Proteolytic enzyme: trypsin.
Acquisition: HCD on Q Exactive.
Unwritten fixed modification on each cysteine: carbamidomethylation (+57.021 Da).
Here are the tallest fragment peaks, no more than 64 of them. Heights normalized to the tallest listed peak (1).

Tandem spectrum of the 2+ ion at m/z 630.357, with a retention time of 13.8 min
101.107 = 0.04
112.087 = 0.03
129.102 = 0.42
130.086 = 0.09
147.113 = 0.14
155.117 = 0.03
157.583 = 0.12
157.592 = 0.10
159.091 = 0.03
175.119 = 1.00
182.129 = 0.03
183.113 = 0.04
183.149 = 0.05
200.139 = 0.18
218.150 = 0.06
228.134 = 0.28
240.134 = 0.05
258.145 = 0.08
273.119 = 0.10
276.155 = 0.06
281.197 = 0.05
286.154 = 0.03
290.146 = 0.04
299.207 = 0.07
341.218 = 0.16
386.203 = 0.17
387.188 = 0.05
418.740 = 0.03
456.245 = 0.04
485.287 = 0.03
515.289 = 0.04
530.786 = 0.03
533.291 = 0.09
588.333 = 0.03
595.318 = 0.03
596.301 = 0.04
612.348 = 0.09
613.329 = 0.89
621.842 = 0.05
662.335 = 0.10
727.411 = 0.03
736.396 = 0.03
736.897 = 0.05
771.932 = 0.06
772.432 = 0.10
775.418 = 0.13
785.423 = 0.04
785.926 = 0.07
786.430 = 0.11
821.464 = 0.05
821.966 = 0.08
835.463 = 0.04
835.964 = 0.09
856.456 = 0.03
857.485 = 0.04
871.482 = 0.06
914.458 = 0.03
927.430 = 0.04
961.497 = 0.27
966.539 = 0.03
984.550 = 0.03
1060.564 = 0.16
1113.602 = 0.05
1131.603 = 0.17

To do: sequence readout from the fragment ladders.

Neutral precursor mass: 1258.699 Da, from m/z 630.357 at charge 2+.

y ions, from the C-terminus, starting at water plus a proton (19.018):
y1 147.113: +128.095 = K
y2 276.155: +129.042 = E
y4 533.291: +257.136 = a gap that could be A + W, or E + K, or R + T
y5 662.335: +129.044 = E
y6 775.418: +113.083 = L/I
y7 961.497: +186.079 = W
y8 1060.564: +99.067 = V
y9 1131.603: +71.039 = A
Remaining mass between the last y ion and MH+: 128.10 = K

b ladder, starting at 1.007 for a proton, read from the N-terminus:
b2 200.139: +199.132 = a gap that could be A + K
b3 299.207: +99.068 = V
b4 485.287: +186.080 = W
b6 727.411: +242.124 = a gap that could be E + L/I, or K + N
b8 984.550: +257.139 = a gap that could be E + K, or R + T
b9 1113.602: +129.052 = E
Remaining mass between the last b ion and MH+ - H2O: 128.09 = K

So far the sequence reads KAVWLE[gap 257.139]EK, with masses in place of the unread parts. I and L are not distinguished.

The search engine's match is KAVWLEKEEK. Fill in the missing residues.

KE weighs 257.138, for the gap of 257.139.
The peptide's calculated mass is 1258.692 Da.

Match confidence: highly likely
Ion assignments:
101.107,a1
129.102,y1-18
130.086,y1-17
147.113,y1
159.091,immonium W
182.129,b2-18
183.113,b2-17
200.139,b2
258.145,y2-18
276.155,y2
281.197,b3-18
299.207,b3
387.188,y3-18
485.287,b4
530.786,y8^2
533.291,y4
621.842,p-17^2
662.335,y5
727.411,b6
775.418,y6
961.497,y7
966.539,b8-18
984.550,b8
1060.564,y8
1113.602,b9
1131.603,y9